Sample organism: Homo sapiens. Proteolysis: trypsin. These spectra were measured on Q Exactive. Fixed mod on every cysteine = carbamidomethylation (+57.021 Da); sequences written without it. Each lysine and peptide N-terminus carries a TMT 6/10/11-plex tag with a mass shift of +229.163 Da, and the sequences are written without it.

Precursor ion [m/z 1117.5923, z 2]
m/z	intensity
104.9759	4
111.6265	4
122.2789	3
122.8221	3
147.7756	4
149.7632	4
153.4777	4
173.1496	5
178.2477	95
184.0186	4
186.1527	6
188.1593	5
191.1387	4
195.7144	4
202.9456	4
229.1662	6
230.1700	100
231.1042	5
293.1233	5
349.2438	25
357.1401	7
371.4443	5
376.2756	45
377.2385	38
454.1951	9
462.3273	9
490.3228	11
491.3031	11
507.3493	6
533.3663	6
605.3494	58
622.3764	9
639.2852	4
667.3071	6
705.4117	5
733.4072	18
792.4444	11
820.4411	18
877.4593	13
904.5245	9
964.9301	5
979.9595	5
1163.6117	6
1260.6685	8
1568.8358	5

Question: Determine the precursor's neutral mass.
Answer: The calculation (m/z − 1.00728) × 2 returns 2233.170 Da.

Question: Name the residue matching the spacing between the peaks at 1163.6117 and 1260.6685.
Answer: The gap equals 97.0568 and corresponds to proline (P), which has a residue mass of 97.0528.

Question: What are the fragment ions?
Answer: 376.2756 -> y1+, 491.3031 -> y2+, 904.5245 -> y6+, 1163.6117 -> y9+, 1260.6685 -> y10+, 377.2385 -> b1+, 490.3228 -> b2+, 605.3494 -> b3+, 733.4072 -> b4+, 820.4411 -> b5+, 877.4593 -> b6+, 349.2438 -> a1+, 462.3273 -> a2+, 705.4117 -> a4+, 792.4444 -> a5+, 357.1401 -> PSGD internal, 454.1951 -> PPSGD internal, 230.1700 -> cleaved tag

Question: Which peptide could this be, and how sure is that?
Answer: FLDQSGPPSGDVNSLDK (prob. 0.99)

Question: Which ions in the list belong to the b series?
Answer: b1, b2, b3, b4, b5 and b6.